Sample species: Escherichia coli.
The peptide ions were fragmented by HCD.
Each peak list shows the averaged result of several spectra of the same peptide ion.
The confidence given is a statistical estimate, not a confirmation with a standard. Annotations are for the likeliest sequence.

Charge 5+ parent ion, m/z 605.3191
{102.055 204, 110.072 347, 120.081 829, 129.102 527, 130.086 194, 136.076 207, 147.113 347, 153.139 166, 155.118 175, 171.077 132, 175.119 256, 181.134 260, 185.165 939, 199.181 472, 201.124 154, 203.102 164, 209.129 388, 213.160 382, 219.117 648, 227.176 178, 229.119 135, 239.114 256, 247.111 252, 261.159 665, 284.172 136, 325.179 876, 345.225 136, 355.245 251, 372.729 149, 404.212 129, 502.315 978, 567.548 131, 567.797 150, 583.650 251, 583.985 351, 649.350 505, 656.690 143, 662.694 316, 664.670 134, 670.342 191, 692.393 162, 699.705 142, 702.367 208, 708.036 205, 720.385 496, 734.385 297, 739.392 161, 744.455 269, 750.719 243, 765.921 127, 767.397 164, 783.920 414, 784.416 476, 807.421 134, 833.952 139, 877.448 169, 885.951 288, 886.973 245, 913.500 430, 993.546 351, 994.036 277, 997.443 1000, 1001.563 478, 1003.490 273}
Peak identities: 102.06 -> immonium E | 110.07 -> immonium H | 120.08 -> b2-NH3++ | 129.10 -> y1-H2O | 130.09 -> y1-NH3 | 147.11 -> y1 | 284.17 -> y2 | 325.18 -> b5++ | 355.25 -> b3 | 372.73 -> y6++ | 404.21 -> b7++ | 502.32 -> b4 | 649.35 -> b5 | 662.69 -> y18+++ | 692.39 -> y12-H2O++ | 702.37 -> b6-H2O | 720.39 -> b6 | 739.39 -> y20+++ | 744.46 -> y6 | 765.92 -> y13++ | 807.42 -> b7 | 886.97 -> y15++ | 993.55 -> y18++ | 994.04 -> y18++ iso1
Interpretation: RVVFM[Oxidation]ASTEGGVEIEKVAEETPHLIHK, probability 90%
Modified residues: oxidation on M5
Elemental formula: C133H216N36O42S
Calculated mass: 3021.5594 Da
Cleavages seen: 11 of 26
Order not shown by the fragments: R1-V3, T8-E9, G10-V12, E13-I14, E15-T21, P22-I25